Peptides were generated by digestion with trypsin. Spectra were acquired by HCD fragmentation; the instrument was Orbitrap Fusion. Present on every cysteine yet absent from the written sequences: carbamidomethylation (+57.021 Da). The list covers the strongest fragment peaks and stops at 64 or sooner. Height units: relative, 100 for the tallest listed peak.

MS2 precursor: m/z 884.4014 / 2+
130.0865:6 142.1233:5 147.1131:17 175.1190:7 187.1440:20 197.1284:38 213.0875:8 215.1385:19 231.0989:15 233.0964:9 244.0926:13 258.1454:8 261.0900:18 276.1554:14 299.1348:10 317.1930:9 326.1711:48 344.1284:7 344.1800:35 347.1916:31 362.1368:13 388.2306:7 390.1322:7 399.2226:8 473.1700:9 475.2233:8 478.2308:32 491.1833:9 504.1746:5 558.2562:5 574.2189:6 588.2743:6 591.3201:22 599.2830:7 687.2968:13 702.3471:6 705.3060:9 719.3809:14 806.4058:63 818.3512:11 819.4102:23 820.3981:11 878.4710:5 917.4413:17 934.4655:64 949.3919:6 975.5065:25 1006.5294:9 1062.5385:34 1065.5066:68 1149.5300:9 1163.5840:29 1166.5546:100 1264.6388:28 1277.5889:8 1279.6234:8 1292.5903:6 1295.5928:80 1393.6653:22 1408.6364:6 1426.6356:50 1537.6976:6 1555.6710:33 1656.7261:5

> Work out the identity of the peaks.
175.1190 y1; 244.0926 b3; 317.1930 y3; 388.2306 y4; 504.1746 b5; 819.4102 y8; 949.3919 b10; 975.5065 y10; 1062.5385 y11; 1163.5840 y12; 1264.6388 y13; 1393.6653 y14

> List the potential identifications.
#1 N[+0.9840]AGMETTSGVCSALAAAR (0.95)

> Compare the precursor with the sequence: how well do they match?
Calc. m/z 884.4036, error -2.5 ppm.

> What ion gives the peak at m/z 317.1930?
The ion y3 gives the peak at m/z 317.1930; it corresponds to the last 3 residues (AAR), charge 1+.

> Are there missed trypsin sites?
None were missed.

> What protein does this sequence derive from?
Monocyte differentiation antigen CD14 (Cd14, Q63691), residues 233 to 250.